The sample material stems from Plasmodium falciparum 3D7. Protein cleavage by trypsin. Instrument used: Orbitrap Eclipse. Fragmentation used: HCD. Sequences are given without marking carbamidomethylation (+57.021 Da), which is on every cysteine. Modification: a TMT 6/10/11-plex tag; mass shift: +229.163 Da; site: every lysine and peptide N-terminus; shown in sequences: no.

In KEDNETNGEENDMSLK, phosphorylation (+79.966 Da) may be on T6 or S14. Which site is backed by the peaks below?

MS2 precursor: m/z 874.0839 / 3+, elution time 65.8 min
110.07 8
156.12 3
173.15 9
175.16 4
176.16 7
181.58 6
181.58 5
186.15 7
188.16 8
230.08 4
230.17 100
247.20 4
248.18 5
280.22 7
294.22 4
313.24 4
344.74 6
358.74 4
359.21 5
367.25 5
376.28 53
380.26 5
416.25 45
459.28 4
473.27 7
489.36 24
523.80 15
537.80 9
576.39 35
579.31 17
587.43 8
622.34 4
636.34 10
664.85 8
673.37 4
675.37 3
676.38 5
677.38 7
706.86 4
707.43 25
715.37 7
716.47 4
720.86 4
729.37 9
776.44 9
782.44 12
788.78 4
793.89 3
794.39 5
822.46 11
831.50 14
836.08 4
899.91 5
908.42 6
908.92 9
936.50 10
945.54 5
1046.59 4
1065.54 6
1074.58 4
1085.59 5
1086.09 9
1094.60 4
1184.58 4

The signal assigned to y3 at 576.39, y4 at 707.43 and y5 at 822.46 is compatible with T6 and not with S14. The modification sits at T6, so the peptide is KEDNET[Phospho]NGEENDMSLK.

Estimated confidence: 99%
Assignments: 230.08 = int. DN; 230.17 = tag ion; 294.22 = b1^2+; 358.74 = b2^2+; 376.28 = y1; 416.25 = b3^2+; 473.27 = b4^2+; 489.36 = y2; 537.80 = b5^2+; 576.39 = y3; 579.31 = b6-H3PO4^2+; 587.43 = b1; 636.34 = b7-H3PO4^2+; 664.85 = b8-H3PO4^2+; 707.43 = y4; 716.47 = b2; 729.37 = b9-H3PO4^2+; 793.89 = b10-H3PO4^2+; 794.39 = b10-H3PO4^2+ iso1; 822.46 = y5; 831.50 = b3; 908.42 = b12-H3PO4^2+; 908.92 = b12-H3PO4^2+ iso1; 936.50 = y6; 945.54 = b4; 1046.59 = a5; 1065.54 = y7; 1074.58 = b5